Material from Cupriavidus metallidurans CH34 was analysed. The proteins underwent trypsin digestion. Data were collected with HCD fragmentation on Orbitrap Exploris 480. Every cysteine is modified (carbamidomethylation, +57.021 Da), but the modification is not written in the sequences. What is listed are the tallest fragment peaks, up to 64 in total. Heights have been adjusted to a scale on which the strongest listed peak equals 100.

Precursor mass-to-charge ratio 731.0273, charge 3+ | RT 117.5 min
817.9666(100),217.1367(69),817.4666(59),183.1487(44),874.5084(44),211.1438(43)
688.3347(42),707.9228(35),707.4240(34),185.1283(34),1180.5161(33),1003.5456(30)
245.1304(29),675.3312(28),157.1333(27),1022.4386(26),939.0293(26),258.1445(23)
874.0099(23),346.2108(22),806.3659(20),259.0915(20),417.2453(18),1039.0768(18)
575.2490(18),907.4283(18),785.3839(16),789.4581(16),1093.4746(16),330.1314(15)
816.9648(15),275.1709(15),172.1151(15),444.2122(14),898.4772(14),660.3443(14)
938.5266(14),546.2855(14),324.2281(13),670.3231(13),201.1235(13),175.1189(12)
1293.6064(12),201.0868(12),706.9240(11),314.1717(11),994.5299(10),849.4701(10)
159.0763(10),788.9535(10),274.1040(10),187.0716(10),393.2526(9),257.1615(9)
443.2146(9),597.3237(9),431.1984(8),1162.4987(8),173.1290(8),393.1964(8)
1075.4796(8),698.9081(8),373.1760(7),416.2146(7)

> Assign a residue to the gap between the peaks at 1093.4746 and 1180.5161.
Between the peaks lies a gap of 87.0415, matching serine (S), for which the residue mass is 87.0320.

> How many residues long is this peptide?
The peptide is 21 residues long.

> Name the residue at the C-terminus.
K, lysine.

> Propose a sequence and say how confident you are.
MLADSGLPIISADTMEEAAQK 0.99

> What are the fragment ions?
217.14  a2
688.33  b7
1180.52  y11
245.13  b2
675.33  y6
1022.44  y9
258.14  y2-NH3
346.21  y3
806.37  y7
417.25  y4
575.25  b6
907.43  y8
785.38  b8
1093.47  y10
330.13  int(EEA)
275.17  y2
898.48  b9
546.29  y5
324.23  int(LPI)
670.32  b7-H2O
1293.61  y12
274.10  int(ADS)
257.16  y2-H2O
597.32  int(PIISAD)
431.20  b4
1162.50  y11-H2O
1075.48  y10-H2O

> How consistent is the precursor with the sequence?
Expected m/z 731.0256; deviation +2.4 ppm.

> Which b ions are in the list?
b2, b4, b6, b7, b8 and b9.